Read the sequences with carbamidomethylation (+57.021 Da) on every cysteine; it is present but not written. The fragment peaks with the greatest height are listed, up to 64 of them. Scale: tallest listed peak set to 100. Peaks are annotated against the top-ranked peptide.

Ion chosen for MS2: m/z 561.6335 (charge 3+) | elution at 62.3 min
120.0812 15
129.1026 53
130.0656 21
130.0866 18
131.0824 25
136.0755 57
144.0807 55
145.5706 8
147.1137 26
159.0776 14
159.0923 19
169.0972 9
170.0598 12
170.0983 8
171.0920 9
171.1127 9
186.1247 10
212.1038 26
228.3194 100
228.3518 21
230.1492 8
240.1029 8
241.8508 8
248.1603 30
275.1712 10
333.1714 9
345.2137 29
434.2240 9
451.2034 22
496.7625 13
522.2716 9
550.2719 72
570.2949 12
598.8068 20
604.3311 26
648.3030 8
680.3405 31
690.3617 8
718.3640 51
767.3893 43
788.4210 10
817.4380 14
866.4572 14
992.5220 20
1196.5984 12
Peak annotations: 147.1137 = y1, 248.1603 = y2, 434.2240 = y4, 604.3311 = y6, 767.3893 = y7, 866.4572 = y8, 451.2034 = b4, 550.2719 = b5, 718.3640 = b7, 817.4380 = b8, 129.1026 = y1-H2O, 130.0866 = y1-NH3, 230.1492 = y2-H2O, 136.0755 = imm(Y)
Sequence: HNAQVPAVVYGLGETK
P(correct): 99%
Mods: none; Molecular formula: C75H119N21O23; Error: -0.1 ppm; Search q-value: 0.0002; Source protein: Large ribosomal subunit protein bL25 (rplY, A0AAX2J641); Protein positions: 22-37; Species: Kingella kingae

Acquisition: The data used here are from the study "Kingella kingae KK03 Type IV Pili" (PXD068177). The sample derives from Kingella kingae PYKK081. Proteomic identification of proteins in purified type IV pili from wild-type Kingella kingae strain KK03, used to find the minor pilins that make up the pilus. A single pilus preparation was analysed; the rest of the study used genetics, adherence, motility and transformation assays. Conditions of this sample: strain: KK03; genotype: wild type; material: purified type IV pili; medium: chocolate agar. Enzyme used for proteolysis: trypsin. MS/MS acquired on Orbitrap Exploris 480.